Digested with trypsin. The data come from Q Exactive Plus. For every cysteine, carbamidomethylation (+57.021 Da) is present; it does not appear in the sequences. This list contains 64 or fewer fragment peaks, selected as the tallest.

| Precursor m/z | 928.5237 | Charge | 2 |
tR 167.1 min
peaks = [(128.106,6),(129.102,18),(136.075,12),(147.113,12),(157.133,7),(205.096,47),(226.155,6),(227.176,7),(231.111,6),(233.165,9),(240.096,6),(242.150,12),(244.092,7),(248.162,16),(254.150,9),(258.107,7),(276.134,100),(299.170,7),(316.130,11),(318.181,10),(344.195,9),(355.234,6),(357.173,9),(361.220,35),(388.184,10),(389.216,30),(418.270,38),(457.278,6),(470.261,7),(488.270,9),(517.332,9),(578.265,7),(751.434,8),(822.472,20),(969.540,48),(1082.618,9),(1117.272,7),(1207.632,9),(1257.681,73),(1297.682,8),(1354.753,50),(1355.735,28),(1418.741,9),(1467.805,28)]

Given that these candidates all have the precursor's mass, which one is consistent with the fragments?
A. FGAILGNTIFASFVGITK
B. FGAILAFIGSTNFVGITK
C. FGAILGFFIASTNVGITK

Option A: FGAILGNTIFASFVGITK.

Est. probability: 99%
Matched peaks: 129.102 y1-H2O | 147.113 y1 | 205.096 b2 | 227.176 internal-IL | 242.150 internal-GAI | 248.162 y2 | 276.134 b3 | 355.234 internal-GAIL | 361.220 a4 | 389.216 b4 | 418.270 y4 | 517.332 y5 | 751.434 y7 | 822.472 y8 | 969.540 y9 | 1082.618 y10 | 1354.753 y13 | 1467.805 y14